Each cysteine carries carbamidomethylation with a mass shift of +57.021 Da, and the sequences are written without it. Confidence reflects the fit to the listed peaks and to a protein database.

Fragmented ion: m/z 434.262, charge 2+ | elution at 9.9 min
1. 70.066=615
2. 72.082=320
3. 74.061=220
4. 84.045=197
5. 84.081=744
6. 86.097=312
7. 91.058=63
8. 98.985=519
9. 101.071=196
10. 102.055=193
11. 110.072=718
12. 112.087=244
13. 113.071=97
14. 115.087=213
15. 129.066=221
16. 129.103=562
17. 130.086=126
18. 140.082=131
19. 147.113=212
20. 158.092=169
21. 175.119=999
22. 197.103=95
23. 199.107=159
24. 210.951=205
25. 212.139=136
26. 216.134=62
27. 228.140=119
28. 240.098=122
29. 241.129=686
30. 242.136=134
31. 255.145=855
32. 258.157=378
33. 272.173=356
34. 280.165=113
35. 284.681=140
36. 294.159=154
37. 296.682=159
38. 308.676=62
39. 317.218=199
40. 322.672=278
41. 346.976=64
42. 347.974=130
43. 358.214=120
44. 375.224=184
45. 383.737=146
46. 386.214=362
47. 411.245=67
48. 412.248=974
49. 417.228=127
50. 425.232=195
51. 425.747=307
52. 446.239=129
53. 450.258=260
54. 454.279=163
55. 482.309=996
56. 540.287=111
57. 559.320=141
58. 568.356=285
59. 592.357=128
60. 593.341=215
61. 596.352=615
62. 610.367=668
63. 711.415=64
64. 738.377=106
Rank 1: TRQPLPR 99%
Elemental formula: C37H66N14O10
Intensity explained: 51%
Protein match: Isoleucine--tRNA ligase (ileS, Q0RNN0)
Position in protein: 863-869
Neutral mass: 866.509 Da
Peak annotations:
- 70.066: immonium P
- 74.061: a1+
- 84.045: immonium Q-NH3
- 86.097: immonium L/I
- 101.071: immonium Q
- 112.087: immonium R-NH3
- 158.092: y1-NH3+
- 175.119: y1+
- 241.129: b2-NH3+
- 242.136: b4++
- 255.145: y2-NH3+
- 258.157: b2+
- 272.173: y2+
- 375.224: y6-NH3++
- 383.737: y6++
- 386.214: b3+
- 425.747: precursor-NH3++
- 482.309: y4+
- 568.356: a5+
- 593.341: y5-NH3+
- 596.352: b5+
- 610.367: y5+

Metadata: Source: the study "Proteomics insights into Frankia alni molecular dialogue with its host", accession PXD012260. Sampled organism(s): Frankia alni ACN14a. The protease here was trypsin. Spectra from Q Exactive.